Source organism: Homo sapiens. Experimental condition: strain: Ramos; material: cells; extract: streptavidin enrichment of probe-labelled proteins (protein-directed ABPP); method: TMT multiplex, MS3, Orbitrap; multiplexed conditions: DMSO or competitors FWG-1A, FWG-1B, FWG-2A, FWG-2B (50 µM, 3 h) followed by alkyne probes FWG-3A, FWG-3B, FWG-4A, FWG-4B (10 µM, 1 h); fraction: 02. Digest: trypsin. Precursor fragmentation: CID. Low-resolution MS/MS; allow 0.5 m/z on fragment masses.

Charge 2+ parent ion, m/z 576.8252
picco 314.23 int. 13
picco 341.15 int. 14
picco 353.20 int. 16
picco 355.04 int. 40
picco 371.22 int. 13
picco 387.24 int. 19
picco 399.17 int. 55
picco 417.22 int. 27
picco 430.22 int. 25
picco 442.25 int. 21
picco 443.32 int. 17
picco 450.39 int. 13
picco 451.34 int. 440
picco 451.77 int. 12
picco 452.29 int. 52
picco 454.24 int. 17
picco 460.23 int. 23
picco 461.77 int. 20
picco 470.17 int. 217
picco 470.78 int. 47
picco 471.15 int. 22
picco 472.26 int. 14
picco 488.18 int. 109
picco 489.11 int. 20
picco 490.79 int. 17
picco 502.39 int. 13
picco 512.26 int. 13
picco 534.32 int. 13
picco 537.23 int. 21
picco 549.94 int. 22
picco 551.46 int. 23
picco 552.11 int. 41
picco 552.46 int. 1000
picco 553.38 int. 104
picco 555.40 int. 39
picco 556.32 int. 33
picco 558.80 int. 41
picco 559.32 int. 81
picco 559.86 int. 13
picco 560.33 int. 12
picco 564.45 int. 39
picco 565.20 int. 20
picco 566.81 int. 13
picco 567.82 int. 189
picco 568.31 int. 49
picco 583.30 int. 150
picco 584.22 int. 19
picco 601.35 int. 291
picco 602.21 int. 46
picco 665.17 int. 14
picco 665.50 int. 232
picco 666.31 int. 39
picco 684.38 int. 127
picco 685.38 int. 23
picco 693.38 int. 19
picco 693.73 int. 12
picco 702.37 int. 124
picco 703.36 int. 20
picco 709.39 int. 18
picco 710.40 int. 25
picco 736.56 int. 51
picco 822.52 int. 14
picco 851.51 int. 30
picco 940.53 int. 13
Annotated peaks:
  552.46 y2
  451.34 y1
  601.35 b6
  665.50 y3
  470.17 b5-18
  567.82 prec-18(2+)
  583.30 b6-18
  684.38 b7-18
  702.37 b7
  488.18 b5
  553.38 y2 13C
  399.17 b4-18
  736.56 y4
  602.21 b6 13C
  666.31 y3 13C
  851.51 y5
  417.22 b4
  460.23 a5
  685.38 b7-18 13C
  703.36 b7 13C
  489.11 b5 13C
  584.22 b6-18 13C
Candidates: {"ETADAITK[TMTpro]": "high"}
Calculated monoisotopic mass: 1151.6359 Da
Mass error: -0.0 ppm
Backbone bonds with an ion: 5 of 7
Order not shown by the fragments: E1-A3